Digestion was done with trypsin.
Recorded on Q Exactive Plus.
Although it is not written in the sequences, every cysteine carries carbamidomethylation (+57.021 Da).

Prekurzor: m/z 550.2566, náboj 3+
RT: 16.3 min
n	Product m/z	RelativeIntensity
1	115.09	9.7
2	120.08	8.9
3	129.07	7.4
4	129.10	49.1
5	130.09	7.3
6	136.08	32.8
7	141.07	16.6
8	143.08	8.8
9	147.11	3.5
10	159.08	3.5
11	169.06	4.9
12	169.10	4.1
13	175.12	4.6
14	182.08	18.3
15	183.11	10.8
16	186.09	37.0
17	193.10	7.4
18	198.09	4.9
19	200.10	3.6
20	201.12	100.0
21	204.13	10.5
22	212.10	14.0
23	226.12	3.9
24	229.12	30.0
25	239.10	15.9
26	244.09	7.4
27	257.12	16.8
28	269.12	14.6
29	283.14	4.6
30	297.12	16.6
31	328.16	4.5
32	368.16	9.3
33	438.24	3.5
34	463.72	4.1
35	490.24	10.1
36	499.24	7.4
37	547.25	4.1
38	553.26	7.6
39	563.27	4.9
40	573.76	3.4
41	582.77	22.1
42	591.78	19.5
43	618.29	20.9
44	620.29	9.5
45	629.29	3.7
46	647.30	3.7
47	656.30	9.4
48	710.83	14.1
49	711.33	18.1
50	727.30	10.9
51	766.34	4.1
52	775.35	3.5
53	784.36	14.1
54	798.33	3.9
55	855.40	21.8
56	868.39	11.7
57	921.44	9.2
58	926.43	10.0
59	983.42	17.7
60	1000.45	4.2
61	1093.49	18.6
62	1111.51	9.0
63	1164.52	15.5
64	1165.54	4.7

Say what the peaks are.
201.12 = a2 | 186.09 = int. GGA | 136.08 = imm(Y) | 229.12 = b2 | 582.77 = y11(2+) | 618.29 = y12(2+) | 1093.49 = y10 | 182.08 = y1 | 711.33 = y15(2+)+i | 257.12 = int. GGAA | 239.10 = y2 | 1164.52 = y11 | 710.83 = y15(2+) | 921.44 = y8 | 553.26 = y5 | 244.09 = int. EGG | 547.25 = y10(2+) | 766.34 = y16-H2O(2+) | 200.10 = int. GAA | 438.24 = y4 | 775.35 = y16(2+) | 573.76 = y11-H2O(2+)

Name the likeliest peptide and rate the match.
VEGGAAAGDRPDDKAGY [0.99]